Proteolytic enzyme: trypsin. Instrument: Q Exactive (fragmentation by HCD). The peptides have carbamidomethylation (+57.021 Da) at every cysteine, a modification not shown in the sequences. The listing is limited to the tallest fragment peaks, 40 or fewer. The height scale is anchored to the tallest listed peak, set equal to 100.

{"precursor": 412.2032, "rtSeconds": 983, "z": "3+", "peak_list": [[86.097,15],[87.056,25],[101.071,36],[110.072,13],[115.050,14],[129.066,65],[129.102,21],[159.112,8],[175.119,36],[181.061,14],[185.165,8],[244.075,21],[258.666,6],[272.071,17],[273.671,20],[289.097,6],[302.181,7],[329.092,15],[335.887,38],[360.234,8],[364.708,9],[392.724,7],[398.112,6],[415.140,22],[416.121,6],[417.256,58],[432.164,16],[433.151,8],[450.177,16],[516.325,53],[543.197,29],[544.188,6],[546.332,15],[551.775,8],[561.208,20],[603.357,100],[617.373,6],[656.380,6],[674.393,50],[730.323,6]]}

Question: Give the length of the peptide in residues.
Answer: It has 10 residues.

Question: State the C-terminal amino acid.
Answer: It is arginine (R).

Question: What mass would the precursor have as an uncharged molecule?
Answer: In daltons, 1233.588, from (m/z − 1.00728) × 3.

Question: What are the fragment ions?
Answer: 603.357 y4, 417.256 y2, 516.325 y3, 674.393 y5, 175.119 y1, 101.071 a1, 543.197 b5-H2O, 415.140 b4-H2O, 561.208 b5, 272.071 b2-NH3, 329.092 b3-NH3, 433.151 b4, 392.724 y6-H2O(2+), 302.181 y4(2+), 416.121 b4-NH3, 258.666 y3(2+), 289.097 b2, 656.380 y5-H2O, 544.188 b5-NH3

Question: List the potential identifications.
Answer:
1. QCGSQASVK[GG]R (prob. 0.99)

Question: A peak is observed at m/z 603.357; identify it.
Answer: The peak at m/z 603.357 belongs to y4, i.e. the last 4 residues (SVKR), charge 1+.

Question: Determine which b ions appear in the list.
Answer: b2, b4 and b5.

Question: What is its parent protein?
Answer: Conserved oligomeric Golgi complex subunit 2 (Cog2, Q921L5), residues 357 to 366.

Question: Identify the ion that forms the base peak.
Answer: m/z 603.357: y4, the last 4 residues (SVKR), charge 1+.